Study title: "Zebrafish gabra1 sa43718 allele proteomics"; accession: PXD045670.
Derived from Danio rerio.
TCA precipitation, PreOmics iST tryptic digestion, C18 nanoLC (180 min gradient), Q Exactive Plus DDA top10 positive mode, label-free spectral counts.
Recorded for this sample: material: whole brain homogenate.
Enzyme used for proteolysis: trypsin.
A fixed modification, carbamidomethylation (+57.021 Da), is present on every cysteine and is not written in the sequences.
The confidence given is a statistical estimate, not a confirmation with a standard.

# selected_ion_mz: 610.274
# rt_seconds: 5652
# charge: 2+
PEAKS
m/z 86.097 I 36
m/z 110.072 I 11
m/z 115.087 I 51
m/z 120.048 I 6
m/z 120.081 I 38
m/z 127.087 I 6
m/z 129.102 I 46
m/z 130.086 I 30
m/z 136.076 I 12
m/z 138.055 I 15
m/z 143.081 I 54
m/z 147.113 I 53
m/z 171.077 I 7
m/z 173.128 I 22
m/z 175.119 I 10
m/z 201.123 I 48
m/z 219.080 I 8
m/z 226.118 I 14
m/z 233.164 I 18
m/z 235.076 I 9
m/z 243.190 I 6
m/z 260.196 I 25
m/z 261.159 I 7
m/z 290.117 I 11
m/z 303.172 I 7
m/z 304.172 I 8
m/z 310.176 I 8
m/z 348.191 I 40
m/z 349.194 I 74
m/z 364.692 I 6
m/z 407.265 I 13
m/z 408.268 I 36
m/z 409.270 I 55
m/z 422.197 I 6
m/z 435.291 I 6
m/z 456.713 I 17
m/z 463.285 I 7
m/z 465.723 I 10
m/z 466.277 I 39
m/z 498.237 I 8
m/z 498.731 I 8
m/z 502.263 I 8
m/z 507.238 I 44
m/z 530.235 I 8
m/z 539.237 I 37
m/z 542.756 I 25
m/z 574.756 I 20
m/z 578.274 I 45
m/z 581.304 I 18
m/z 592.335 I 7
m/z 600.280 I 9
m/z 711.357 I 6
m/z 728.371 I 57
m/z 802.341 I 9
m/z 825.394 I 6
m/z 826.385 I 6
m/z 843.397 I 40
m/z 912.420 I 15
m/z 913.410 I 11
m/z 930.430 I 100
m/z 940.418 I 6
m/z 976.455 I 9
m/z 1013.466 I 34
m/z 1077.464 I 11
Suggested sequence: AAM(+15.99)SDFDRYK
Confidence: 0.99
Modifications: oxidation on M3
Formula: C52H78N14O18S
Intensity explained: 62%
Protein: Large ribosomal subunit protein eL14 (rpl14, Q6DRN7)
Organism: Danio rerio
Neutral mass: 1218.533 Da
Residues the ladder does not order: none
Identified fragments: 930.430: y7, 728.371: y5, 143.081: b2, 147.113: y1, 115.087: a2, 129.102: y1-H2O, 578.274: precursor-CH4SO++, 507.238: y8-CH4SO++, 843.397: y6, 466.277: y3, 120.081: immonium F, 539.237: y8++, 1013.466: y8-CH4SO, 130.086: y1-NH3, 542.756: y9-CH4SO++, 574.756: y9++, 581.304: y4, 456.713: y7-H2O++, 912.420: y7-H2O, 226.118: b3-CH4SO, 136.076: immonium Y, 913.410: y7-NH3, 1077.464: y8, 290.117: b3, 465.723: y7++, 235.076: int. M(+15.99)S, 310.176: y2, 530.235: y8-H2O++, 219.080: int. AM(+15.99), 825.394: y6-H2O, 364.692: y5++